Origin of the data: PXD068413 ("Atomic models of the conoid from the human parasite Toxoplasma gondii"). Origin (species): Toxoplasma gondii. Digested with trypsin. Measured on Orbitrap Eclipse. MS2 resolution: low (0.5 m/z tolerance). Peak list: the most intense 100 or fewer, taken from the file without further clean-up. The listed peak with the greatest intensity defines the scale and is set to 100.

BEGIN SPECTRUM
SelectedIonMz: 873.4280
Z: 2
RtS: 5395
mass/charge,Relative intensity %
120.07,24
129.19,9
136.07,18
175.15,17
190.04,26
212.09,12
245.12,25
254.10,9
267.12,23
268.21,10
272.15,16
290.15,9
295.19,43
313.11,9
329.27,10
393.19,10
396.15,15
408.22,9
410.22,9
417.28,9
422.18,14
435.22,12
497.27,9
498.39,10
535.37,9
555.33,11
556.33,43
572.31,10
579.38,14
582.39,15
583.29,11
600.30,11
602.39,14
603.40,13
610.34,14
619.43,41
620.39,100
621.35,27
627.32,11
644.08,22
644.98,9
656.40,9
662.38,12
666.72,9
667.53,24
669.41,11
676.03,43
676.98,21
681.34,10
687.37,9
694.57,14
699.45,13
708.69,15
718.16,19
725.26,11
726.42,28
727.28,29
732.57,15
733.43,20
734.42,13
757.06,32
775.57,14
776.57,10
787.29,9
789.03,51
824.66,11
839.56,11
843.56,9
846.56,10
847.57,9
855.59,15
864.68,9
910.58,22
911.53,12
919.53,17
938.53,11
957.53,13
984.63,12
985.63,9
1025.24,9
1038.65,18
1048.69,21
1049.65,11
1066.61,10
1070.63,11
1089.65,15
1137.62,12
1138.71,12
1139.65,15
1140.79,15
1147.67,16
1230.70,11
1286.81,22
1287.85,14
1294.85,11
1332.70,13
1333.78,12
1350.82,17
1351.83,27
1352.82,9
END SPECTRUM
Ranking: {"FFTPNTQAIM(ox)WFAR": 0.99}
PTMs: oxidation on M10 | Calculated monoisotopic mass: 1744.8395 Da | Matched intensity: 18% | Species: Toxoplasma gondii
Ions assigned: 175.15 y1 | 393.19 y3 | 579.38 y4 | 726.42 y5 | 839.56 y6 | 910.58 y7 | 1038.65 y8 | 1139.65 y9 | 1350.82 y11 | 676.03 y11++ | 295.19 b2 | 396.15 b3 | 267.12 a2 | 864.68 precursor-H2O++ | 911.53 y7 13C